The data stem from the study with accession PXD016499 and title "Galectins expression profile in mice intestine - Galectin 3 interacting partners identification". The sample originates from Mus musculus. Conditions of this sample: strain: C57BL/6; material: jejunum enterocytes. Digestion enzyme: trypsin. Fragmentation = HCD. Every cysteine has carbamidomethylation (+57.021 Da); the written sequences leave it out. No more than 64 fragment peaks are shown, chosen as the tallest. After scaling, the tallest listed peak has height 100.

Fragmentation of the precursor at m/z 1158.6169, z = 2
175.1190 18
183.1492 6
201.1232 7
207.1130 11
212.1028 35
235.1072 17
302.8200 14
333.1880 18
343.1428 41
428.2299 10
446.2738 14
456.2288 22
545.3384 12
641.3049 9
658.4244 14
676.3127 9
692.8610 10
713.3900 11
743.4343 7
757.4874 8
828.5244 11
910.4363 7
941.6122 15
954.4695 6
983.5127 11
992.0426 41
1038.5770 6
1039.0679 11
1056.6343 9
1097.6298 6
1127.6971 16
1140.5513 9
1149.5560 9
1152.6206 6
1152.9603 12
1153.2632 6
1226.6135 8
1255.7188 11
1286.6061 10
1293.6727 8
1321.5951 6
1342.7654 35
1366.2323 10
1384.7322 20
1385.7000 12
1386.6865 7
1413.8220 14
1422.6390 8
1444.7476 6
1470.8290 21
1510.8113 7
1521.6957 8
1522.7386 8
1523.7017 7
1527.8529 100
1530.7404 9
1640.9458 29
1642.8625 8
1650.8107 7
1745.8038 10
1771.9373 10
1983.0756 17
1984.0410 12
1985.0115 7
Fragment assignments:
1527.8529,y16
343.1428,int PNM
992.0426,y20²⁺
212.1028,int PN
1342.7654,y13
1640.9458,y17
456.2288,int PNMI
1470.8290,y15
333.1880,y3
175.1190,y1
235.1072,b2
1983.0756,y20
1127.6971,y11
941.6122,y9
658.4244,y6
1413.8220,y14
446.2738,y4
1984.0410,b20
545.3384,y5
828.5244,y8
1255.7188,y12
983.5127,y20-NH3²⁺
207.1130,a2
1771.9373,b18
1056.6343,y10
676.3127,b6
757.4874,y7
201.1232,int IS
1510.8113,y16-NH3
Candidate: SFVPNMIGGASQADLAVLVISAR, 90%
Mods: none; Elemental formula: C102H170N28O31S; Calculated mass: 2315.2308 Da; Precursor mass error: -5.0 ppm; Share of listed intensity explained: 66%; Residues whose order the peaks leave open: S1-F2, P4-M6, S21-A22